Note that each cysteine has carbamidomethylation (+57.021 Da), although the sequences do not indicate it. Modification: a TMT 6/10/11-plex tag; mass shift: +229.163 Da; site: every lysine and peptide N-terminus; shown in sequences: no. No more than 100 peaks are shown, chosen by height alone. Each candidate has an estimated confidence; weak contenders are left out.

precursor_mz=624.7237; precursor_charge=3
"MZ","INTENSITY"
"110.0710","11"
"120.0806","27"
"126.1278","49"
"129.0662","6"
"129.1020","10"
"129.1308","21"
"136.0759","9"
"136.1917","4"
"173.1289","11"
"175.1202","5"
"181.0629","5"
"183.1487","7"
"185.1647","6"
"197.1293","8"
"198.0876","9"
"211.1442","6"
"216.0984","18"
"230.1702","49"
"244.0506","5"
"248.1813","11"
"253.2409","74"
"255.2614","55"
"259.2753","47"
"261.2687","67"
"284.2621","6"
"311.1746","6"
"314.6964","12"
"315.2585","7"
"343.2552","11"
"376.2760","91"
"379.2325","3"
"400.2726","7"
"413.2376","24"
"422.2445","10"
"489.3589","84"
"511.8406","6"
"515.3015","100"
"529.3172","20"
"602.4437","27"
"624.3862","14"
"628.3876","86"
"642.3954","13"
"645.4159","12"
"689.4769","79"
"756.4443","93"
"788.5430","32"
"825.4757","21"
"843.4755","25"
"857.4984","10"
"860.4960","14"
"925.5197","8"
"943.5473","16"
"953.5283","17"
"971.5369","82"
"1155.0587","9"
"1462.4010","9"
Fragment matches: [(376.2760, "y1"), (489.3589, "y2"), (602.4437, "y3"), (689.4769, "y4"), (788.5430, "y5"), (343.2552, "b1"), (400.2726, "b2"), (515.3015, "b3"), (628.3876, "b4"), (756.4443, "b5"), (843.4755, "b6"), (971.5369, "b7"), (953.5283, "b7-H2O"), (315.2585, "a1"), (198.0876, "QS-H2O internal"), (216.0984, "QS internal"), (230.1702, "whole tag"), (126.1278, "reporter ion"), (129.1308, "reporter ion")]
Peptide: IGDLQSQIVSLLK
How sure: 0.99
Mods: only the fixed ones
Elemental formula: C79[13C]8H152N18[15N]2O24
Monoisotopic mass: 1871.1497 Da
Mass error: -0.3 ppm
Share of listed intensity explained: 60%
Cleavages seen: 12 of 12
Taxon: Mus musculus
Observed mass: 1871.149 Da

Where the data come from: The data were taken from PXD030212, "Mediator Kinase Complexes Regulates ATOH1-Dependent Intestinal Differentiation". The sample was obtained from Mus musculus. Conditions of this sample: material: small intestinal organoids. Enzymatic digestion was performed using trypsin. Spectra were acquired on Orbitrap Exploris 480.